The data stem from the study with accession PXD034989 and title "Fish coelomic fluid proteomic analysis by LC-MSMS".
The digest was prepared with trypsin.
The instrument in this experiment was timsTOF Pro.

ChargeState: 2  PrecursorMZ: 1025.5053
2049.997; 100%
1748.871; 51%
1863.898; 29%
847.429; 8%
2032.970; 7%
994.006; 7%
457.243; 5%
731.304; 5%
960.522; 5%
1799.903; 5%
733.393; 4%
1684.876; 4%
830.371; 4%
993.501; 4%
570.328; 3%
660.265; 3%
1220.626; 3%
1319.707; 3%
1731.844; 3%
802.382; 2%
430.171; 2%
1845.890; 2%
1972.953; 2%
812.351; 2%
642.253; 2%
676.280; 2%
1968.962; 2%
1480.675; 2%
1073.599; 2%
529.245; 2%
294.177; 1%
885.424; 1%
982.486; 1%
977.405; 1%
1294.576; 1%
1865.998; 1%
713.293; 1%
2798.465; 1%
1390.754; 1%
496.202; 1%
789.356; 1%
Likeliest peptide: SVDPNM[Oxidation]AVM[Oxidation]LLNYLYFK
Match probability: 99%
Other contenders: none in contention
Matched intensity: 92%
Precursor neutral mass: 2048.996 Da
Annotation: y2 at 294.177, y3 at 457.243, y4 at 570.328, y5 at 733.393, y6 at 847.429, y7 at 960.522, y8 at 1073.599, y9 at 1220.626, y10 at 1319.707, y11 at 1390.754, y14 at 1748.871, y15 at 1863.898, b6 at 660.265, b7 at 731.304, b8 at 830.371, b9 at 977.405, b13 at 1480.675, y14-CH4SO at 1684.876, y14-NH3 at 1731.844, y15-CH4SO at 1799.903, y15-H2O at 1845.890, b5-NH3 at 496.202, b6-H2O at 642.253, b7-H2O at 713.293, b8-H2O at 812.351, parent-CH4SO++ at 993.501, parent at 2049.997, internal PNM[Oxidation]AV at 529.245, internal PNM[Oxidation]AVM[Oxidation] at 676.280, parent-CH4SO++ iso1 at 994.006